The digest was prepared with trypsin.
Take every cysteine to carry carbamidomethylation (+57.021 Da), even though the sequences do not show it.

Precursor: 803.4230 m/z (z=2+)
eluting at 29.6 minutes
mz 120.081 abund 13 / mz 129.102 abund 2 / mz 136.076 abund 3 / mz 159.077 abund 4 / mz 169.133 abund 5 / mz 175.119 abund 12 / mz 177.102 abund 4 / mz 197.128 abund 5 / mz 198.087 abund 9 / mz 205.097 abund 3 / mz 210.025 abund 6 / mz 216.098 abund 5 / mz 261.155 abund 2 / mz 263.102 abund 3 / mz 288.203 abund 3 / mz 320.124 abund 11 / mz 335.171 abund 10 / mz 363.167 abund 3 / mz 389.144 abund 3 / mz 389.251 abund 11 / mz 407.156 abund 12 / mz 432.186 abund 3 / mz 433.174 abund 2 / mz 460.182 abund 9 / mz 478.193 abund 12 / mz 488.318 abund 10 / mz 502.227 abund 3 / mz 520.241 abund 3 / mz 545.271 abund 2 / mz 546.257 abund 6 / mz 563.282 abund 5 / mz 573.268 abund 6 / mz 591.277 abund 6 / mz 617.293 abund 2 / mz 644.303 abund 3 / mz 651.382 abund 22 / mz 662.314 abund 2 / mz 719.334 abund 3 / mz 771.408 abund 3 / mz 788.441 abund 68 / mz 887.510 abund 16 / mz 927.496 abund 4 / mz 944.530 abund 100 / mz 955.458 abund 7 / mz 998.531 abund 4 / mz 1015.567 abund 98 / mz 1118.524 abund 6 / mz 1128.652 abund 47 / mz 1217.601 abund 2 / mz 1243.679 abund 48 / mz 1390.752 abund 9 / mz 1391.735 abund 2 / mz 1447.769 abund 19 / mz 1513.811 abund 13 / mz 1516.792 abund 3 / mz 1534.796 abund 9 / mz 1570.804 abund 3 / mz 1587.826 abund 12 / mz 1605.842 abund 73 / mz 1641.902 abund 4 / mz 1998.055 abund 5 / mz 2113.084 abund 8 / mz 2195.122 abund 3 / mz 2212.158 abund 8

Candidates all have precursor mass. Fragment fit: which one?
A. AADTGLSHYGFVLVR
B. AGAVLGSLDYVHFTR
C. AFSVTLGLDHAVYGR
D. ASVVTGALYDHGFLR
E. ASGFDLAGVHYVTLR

(E)

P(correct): 0.99
Interpreted peaks:
* 944.530 = y8
* 1015.567 = y9
* 1605.842 = parent
* 788.441 = y6
* 1243.679 = y11
* 1128.652 = y10
* 651.382 = y5
* 1447.769 = y13
* 887.510 = y7
* 120.081 = imm F
* 478.193 = b5
* 175.119 = y1
* 407.156 = internal-SGFD
* 389.251 = y3
* 320.124 = internal-GFD
* 488.318 = y4
* 335.171 = a4
* 198.087 = b3-H2O
* 460.182 = b5-H2O
* 1534.796 = y14
* 1390.752 = y12
* 955.458 = b10
* 573.268 = b6-H2O
* 591.277 = b6
* 1118.524 = b11
* 563.282 = a6
* 216.098 = b3
* 177.102 = internal-GF-CO
* 927.496 = y8-NH3
* 159.077 = b2
* 771.408 = y6-NH3
* 288.203 = y2
* 719.334 = b8
* 205.097 = internal-GF
* 263.102 = internal-FD
* 363.167 = b4
* 1516.792 = y14-H2O
* 644.303 = b7-H2O
* 136.076 = imm Y
* 662.314 = b7
* 1217.601 = b12